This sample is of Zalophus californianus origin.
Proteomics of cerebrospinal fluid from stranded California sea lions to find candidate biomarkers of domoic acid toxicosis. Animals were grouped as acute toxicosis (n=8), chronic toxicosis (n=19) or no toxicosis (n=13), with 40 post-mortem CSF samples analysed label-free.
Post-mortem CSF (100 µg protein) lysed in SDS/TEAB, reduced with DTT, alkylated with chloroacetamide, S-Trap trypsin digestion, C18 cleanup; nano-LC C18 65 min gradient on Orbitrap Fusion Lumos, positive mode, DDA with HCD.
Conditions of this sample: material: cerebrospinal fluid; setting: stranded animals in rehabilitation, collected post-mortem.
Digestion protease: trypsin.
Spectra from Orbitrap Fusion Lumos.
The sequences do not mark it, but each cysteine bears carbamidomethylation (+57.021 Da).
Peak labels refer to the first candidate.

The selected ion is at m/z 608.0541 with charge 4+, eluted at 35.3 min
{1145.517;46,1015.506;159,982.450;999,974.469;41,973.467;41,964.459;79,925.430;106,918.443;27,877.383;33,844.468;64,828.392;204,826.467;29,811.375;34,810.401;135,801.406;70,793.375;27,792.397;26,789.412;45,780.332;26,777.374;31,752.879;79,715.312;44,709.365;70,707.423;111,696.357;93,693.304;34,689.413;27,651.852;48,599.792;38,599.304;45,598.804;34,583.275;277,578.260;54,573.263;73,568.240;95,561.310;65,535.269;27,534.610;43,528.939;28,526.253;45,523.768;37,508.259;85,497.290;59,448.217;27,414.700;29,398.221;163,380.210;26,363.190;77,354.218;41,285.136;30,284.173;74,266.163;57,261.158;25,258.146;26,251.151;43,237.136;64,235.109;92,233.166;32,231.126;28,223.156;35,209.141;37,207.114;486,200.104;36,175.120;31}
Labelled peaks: y2 +HK at 284.173 | y6 at 707.423 | y6²⁺ at 354.218 | y7 +H at 844.468 | y11²⁺ at 651.852 | y12²⁺ +D at 709.365 | y13²⁺ +S at 752.879 | y14²⁺ +P at 801.406 | y14³⁺ at 534.610 | b2 +LF at 261.158 | b3 +H at 398.221 | b4 +V at 497.290 | b7 +SED at 828.392 | b7²⁺ at 414.700 | b8 +P at 925.430 | b14²⁺ at 793.375 | y2-H2O at 266.163 | y14-H2O²⁺ at 792.397 | b3-H2O at 380.210 | a2 at 233.166
Interpretation: LFHVSEDPSDSNEKHPNLVHK [very high, 99%]
Molecular formula: C106H161N31O35
From protein: Glycogen debranching enzyme (AGL, A0A6J2CAC4)
Location: 1339-1359
Measured neutral mass: 2428.187 Da
Probable co-eluting peptide: AYGDNIGYSEK, 2+, precursor 608.78. Ions: b2 at 235.109 | y3 at 363.190 | y4 at 526.253 | y5 at 583.275 | y6 at 696.357 | y7 at 810.401 | y9 at 982.450 | y10 at 1145.517